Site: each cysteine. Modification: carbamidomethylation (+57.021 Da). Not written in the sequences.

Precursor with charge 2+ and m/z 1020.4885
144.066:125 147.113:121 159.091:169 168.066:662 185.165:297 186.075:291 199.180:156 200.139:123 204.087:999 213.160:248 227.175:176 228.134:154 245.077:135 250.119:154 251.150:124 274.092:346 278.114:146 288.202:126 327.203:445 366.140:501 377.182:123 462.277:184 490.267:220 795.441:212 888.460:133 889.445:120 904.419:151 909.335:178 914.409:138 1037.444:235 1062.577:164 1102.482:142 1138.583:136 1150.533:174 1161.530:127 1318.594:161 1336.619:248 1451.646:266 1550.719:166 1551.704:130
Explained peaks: y7 at 909.335, y8 +K at 1037.444, y9 +I at 1150.533, y10 +W at 1336.619, y11 +D at 1451.646, y12 +V at 1550.719, y14^2+ +NY at 914.409, b2 +VL at 213.160, b3 +N at 327.203, b4 +Y at 490.267, b14^2+ at 889.445, y2-H2O at 245.077, y10-H2O at 1318.594, a2 at 185.165, int NYV at 377.182, imm. W at 159.091
Best candidate: VLNYVDWIKKEMEEED, probability 99%
PTMs: none | Elemental formula: C91H138N20O31S | Precursor mass error: +3.3 ppm | Matched intensity: 37% | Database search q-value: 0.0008 | Protein: Complement C1r subcomponent (C1R, P00736) | Location: 690-705 | Taxon: Homo sapiens | Precursor neutral mass: 2038.962 Da

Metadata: This one is from Homo sapiens. Experimental condition: material: depleted plasma; treatment: adalimumab; clinical group: axial spondyloarthritis, non-responder. Digested with trypsin. Note that the instrument was Q Exactive HF.